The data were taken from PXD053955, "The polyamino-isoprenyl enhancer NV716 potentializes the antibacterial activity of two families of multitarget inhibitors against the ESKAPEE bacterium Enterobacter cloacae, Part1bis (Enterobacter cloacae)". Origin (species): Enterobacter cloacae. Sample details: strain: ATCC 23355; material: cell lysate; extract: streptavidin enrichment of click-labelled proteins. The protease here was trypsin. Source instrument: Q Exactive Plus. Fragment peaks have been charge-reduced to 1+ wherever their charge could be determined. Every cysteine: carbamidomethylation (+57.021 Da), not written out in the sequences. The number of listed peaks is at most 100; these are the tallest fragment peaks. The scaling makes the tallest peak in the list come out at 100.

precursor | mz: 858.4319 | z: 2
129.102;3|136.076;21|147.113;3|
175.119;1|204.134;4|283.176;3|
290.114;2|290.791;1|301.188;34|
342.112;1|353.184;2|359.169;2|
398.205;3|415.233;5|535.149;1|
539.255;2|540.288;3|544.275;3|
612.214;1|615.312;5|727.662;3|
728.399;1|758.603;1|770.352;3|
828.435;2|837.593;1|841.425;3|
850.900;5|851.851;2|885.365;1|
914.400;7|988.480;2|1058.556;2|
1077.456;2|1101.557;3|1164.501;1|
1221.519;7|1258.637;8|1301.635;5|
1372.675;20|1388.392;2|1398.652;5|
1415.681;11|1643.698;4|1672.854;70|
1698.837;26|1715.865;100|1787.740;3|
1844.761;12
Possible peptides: {"SRDK(carb)TEEVIAENPGK": "85%"}
Modifications: carbamylation on K4; Molecular formula: C70H118N22O28; Error: +0.4 ppm; Explained intensity: 47%; Bond coverage: 8 of 14; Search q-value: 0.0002; Neutral mass: 1714.849 Da
Peak assignments: 147.113: y1, 204.134: y2, 301.188: y3, 415.233: y4, 544.275: y5, 615.312: y6, 728.399: y7, 359.169: b3, 988.480: b8, 1101.557: b9, 1301.635: b11, 1415.681: b12, 129.102: y1-H2O, 283.176: y3-H2O, 398.205: y4-NH3, 1398.652: b12-NH3, 1715.865: p